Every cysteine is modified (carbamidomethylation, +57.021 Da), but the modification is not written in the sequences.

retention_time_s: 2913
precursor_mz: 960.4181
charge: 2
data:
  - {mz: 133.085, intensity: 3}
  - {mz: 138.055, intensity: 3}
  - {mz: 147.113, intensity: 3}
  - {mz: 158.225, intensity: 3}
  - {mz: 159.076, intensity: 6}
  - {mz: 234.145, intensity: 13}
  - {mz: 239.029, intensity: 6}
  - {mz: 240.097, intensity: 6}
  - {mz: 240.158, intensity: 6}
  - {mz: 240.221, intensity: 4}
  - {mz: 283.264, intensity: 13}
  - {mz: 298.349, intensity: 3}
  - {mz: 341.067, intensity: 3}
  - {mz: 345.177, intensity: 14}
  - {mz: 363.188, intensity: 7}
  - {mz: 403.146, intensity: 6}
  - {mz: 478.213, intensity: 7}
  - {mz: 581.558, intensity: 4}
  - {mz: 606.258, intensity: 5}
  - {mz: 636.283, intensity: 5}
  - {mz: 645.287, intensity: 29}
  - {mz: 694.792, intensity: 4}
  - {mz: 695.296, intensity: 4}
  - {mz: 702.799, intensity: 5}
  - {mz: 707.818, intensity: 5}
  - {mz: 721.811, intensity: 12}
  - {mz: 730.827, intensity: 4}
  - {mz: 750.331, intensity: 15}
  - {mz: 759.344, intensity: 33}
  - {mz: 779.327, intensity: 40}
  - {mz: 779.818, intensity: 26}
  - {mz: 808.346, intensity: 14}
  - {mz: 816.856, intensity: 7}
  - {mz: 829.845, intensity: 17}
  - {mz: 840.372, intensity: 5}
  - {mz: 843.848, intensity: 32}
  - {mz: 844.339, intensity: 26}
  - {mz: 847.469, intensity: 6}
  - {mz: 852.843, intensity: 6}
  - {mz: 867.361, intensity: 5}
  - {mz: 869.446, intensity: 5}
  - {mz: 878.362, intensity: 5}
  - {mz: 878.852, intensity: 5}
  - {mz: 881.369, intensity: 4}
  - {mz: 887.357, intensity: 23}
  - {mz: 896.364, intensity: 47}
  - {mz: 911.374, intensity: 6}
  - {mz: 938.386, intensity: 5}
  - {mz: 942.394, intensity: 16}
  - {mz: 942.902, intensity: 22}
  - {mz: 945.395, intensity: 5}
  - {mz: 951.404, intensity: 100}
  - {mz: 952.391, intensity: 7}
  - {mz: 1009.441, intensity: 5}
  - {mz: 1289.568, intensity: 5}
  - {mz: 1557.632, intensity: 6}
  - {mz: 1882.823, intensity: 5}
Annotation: none
Possible identities: unidentified
Precursor neutral mass: 1918.822 Da

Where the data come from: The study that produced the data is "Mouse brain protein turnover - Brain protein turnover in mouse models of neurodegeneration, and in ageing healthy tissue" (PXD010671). The sample was sourced from Mus musculus. The sample: medium: heavy lysine (13C6-lysine) diet. Digest: trypsin. Mass spectrometer Q Exactive, fragmentation HCD.